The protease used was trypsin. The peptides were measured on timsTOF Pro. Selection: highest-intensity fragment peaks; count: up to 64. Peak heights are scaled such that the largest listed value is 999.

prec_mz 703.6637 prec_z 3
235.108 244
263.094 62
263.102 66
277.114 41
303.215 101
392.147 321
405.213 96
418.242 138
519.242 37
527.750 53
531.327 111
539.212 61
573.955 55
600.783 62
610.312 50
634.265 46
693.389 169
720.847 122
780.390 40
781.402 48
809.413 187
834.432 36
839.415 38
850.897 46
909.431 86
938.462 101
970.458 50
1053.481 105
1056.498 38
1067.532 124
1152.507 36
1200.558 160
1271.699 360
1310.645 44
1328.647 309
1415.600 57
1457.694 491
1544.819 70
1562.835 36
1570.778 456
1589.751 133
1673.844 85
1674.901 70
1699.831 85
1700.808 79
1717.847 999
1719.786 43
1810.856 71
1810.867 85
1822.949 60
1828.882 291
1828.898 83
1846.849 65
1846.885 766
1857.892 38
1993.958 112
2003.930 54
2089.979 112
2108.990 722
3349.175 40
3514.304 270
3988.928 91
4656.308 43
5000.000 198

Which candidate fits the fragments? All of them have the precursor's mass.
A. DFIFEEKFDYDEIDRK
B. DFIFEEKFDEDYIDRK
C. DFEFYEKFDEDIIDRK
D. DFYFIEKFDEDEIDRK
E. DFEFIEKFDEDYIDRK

It's E: DFEFIEKFDEDYIDRK. The matched b and y ions number 14 for A, 17 for B, 10 for C, 6 for D and 21 for E.

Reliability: 99%
Fragment matches: 235.108 (a2); 263.102 (b2); 303.215 (y2); 392.147 (b3); 405.213 (y6^2); 418.242 (y3); 519.242 (internal EFIE); 531.327 (y4); 539.212 (b4); 600.783 (y9^2); 720.847 (y11-17^2); 809.413 (y6); 909.431 (b7); 938.462 (y7); 1053.481 (y8); 1056.498 (b8); 1200.558 (y9); 1310.645 (y10-18); 1328.647 (y10); 1415.600 (b11); 1457.694 (y11); 1570.778 (y12); 1699.831 (y13-18); 1700.808 (y13-17); 1717.847 (y13); 1828.882 (y14-18); 1846.885 (y14); 1993.958 (y15); 2108.990 (prec)